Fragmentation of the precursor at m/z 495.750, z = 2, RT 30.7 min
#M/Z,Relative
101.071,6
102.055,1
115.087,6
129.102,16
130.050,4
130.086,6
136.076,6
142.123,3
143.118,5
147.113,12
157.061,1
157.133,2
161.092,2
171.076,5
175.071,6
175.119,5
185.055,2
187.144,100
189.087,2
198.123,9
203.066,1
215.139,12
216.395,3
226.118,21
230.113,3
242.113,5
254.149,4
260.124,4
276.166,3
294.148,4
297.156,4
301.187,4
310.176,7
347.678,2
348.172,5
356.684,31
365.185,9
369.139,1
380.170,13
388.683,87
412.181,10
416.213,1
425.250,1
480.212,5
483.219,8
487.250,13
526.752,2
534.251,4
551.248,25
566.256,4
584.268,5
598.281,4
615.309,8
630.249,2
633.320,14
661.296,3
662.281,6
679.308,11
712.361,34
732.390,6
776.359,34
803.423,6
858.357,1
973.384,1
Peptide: TIPQADAM[+15.9949]K, firm
Calculated mass: 989.4852 Da
Share of listed intensity explained: 78%
Cleavages seen: 7 of 8
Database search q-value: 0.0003
Residues whose order the peaks leave open: T1-I2
Identified fragments: 101.071 = immonium Q | 129.102 = y1-H2O | 130.086 = y1-NH3 | 147.113 = y1 | 187.144 = a2 | 198.123 = int. PQ-CO | 215.139 = b2 | 226.118 = int. PQ | 294.148 = y2 | 297.156 = int. PQA | 301.187 = y3-CH4SO | 356.684 = y7-CH4SO++ | 365.185 = y3 | 380.170 = y7-NH3++ | 388.683 = y7++ | 412.181 = int. PQAD | 416.213 = y4-CH4SO | 480.212 = y4 | 483.219 = int. PQADA | 487.250 = y5-CH4SO | 551.248 = y5 | 615.309 = y6-CH4SO | 661.296 = y6-H2O | 662.281 = y6-NH3 | 679.308 = y6 | 712.361 = y7-CH4SO | 776.359 = y7

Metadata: The proteins had been digested by trypsin. These spectra were measured on Q Exactive HF.